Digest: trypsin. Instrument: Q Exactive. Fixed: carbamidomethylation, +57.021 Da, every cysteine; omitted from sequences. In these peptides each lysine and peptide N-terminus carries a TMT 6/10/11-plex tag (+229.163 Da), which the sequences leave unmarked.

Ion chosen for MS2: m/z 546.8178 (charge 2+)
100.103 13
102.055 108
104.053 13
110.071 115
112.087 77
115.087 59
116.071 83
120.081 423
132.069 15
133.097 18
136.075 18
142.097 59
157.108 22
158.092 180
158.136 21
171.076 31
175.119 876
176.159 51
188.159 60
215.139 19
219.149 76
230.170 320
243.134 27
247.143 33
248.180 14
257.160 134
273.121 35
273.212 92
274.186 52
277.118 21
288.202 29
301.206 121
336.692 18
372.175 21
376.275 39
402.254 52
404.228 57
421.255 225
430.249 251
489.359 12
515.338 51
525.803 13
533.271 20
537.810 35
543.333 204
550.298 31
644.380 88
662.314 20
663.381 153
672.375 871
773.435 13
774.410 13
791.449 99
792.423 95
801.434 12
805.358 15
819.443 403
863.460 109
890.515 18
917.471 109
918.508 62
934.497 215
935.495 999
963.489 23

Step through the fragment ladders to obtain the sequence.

The 2+ precursor ion, m/z 546.8178, has neutral mass 1091.621 Da.

y ladder from the C-terminus, baseline water + proton = 19.018:
y1 175.119: +156.101 = R
y2 274.186: +99.067 = V
y3 421.255: +147.069 = F
y4 550.298: +129.043 = E
y5 663.381: +113.083 = L/I
y6 792.423: +129.042 = E
The gap from the last y ion to the whole peptide (MH+) is 300.21, which corresponds to A with the terminal +229.16

Here is the b series, read from the N-terminus and starting from a proton (1.007):
b1 301.206: +300.199 = A with the terminal +229.16
b2 430.249: +129.043 = E
b3 543.333: +113.084 = L/I
b4 672.375: +129.042 = E
b5 819.443: +147.068 = F
b6 918.508: +99.065 = V
From the final b ion to the whole peptide (MH+ minus water): 156.11 = R

Matched peptide: AEIEFVR. Calculated mass: 1091.618 Da. The masses do not tell L from I, so that choice is not read from the ladders.

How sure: 0.99
Annotation:
| m/z | ion |
|---|---|
| 175.119 | y1 |
| 274.186 | y2 |
| 421.255 | y3 |
| 550.298 | y4 |
| 663.381 | y5 |
| 792.423 | y6 |
| 301.206 | b1 |
| 430.249 | b2 |
| 543.333 | b3 |
| 672.375 | b4 |
| 819.443 | b5 |
| 918.508 | b6 |
| 157.108 | y1-18 |
| 158.092 | y1-17 |
| 257.160 | y2-17 |
| 404.228 | y3-17 |
| 533.271 | y4-17 |
| 774.410 | y6-18 |
| 801.434 | b5-18 |
| 273.212 | a1 |
| 402.254 | a2 |
| 515.338 | a3 |
| 644.380 | a4 |
| 791.449 | a5 |
| 890.515 | a6 |
| 537.810 | p-18^2 |
| 215.139 | int. EI-28 |
| 219.149 | int. FV-28 |
| 243.134 | int. EI |
| 247.143 | int. FV |
| 277.118 | int. EF |
| 372.175 | int. EIE |
| 102.055 | E immonium |
| 112.087 | R-17 immonium |
| 120.081 | F immonium |
| 230.170 | tag ion |